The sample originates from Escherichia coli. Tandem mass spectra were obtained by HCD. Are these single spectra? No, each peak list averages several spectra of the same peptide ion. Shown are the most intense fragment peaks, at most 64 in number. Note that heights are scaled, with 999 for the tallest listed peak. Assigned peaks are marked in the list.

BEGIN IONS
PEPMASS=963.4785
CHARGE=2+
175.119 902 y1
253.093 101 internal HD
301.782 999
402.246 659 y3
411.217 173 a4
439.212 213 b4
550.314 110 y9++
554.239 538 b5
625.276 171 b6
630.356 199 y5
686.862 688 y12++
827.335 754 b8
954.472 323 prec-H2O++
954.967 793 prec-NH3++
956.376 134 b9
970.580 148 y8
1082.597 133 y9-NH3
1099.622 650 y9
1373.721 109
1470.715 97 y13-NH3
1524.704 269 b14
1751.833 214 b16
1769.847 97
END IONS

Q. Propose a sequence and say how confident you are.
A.
1. LGMHDASDEALRVELNR (0.99)

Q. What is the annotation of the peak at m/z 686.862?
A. The ion y12++ gives the peak at m/z 686.862; it corresponds to the last 12 residues (ASDEALRVELNR), charge 2+.

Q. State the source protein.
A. Esterase FrsA (frsA, P04335), residues 325 to 341.

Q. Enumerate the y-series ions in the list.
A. y1, y3, y5, y8, y9 and y12.

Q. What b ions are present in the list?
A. b4, b5, b6, b8, b9, b14 and b16.